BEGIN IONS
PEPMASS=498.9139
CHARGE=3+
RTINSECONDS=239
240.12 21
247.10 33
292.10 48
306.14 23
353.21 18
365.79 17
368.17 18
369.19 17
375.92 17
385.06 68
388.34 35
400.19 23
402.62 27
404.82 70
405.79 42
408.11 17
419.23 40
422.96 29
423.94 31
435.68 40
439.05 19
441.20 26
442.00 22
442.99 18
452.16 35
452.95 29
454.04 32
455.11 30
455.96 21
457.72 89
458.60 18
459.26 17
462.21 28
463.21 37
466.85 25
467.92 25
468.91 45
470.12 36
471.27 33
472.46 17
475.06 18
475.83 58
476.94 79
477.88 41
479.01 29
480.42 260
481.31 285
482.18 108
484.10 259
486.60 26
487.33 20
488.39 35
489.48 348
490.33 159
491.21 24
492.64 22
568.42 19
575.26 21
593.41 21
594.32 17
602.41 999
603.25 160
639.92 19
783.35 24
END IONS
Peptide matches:
#1 YKPMAEAEDANKK - probable
Bond coverage: 2 of 12; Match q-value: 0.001; Protein: G-protein coupled receptor-associated sorting protein 1 (Gprasp1, Q5U4C1)
Annotated peaks: {"b2": 292.10, "y5": 575.26, "y11++": 602.41}

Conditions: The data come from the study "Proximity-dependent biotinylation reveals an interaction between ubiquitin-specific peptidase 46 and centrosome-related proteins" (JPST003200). Derived from Mus musculus. Recorded for this sample: strain: Neuro2a; material: cells; treatment: biotin; extract: streptavidin pull-down, SDS-PAGE gel slice, in-gel trypsin digest; method: nanoLC C18, LTQ-Orbitrap Velos Pro, data-dependent CID. The peptides come from proteins digested with trypsin. Fragment m/z values are accurate only to about 0.5.